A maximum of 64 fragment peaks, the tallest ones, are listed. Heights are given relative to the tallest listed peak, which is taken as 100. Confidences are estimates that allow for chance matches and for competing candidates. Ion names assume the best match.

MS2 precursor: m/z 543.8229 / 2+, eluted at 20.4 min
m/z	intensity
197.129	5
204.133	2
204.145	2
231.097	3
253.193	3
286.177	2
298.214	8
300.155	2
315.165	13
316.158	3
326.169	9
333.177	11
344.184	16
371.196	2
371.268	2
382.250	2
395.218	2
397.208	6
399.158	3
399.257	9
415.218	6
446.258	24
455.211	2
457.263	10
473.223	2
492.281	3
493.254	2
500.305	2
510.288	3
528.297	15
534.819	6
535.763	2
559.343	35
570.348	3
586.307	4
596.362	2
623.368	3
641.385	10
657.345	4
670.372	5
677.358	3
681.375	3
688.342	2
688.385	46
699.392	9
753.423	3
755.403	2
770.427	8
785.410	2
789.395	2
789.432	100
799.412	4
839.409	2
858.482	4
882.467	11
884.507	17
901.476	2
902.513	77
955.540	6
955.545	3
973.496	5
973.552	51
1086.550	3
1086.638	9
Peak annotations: y(2) +GK = 204.133 | y(5) +ELL = 559.343 | b(3) +TIA = 286.177 | b(4) +E = 415.218 | b(5) +L = 528.297 | b(6) +E = 657.345 | b(7) +L = 770.427 | b(2)-18 = 197.129 | b(4)-18 = 397.208 | b(5)-18 = 510.288 | a(5) = 500.305 | precursor-18^2 = 534.819 | precursor = 1086.638
Assignment: TIAELELLGK
Chance of being right: 0.85
Modified residues: none
Molecular formula: C49H87N11O16
Theoretical neutral mass: 1085.6332 Da
Error: -1.8 ppm
Bond coverage: 6 of 9
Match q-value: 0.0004
Protein's organism: Akkermansia muciniphila
Neutral mass: 1085.631 Da
Residues whose order the peaks leave open: T1-A3, G9-K10

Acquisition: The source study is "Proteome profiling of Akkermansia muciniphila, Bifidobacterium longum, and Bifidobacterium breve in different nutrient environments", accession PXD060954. Taxon: Akkermansia muciniphila ATCC BAA-835. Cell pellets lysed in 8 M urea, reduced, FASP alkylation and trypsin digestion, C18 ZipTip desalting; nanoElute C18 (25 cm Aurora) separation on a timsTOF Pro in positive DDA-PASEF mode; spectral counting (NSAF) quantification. Sample conditions: strain: ATCC BAA-835; treatment: monoculture; medium: BHI base medium; material: cell pellet; time: 24 h. Proteins were proteolysed with trypsin. Data acquired on timsTOF Pro.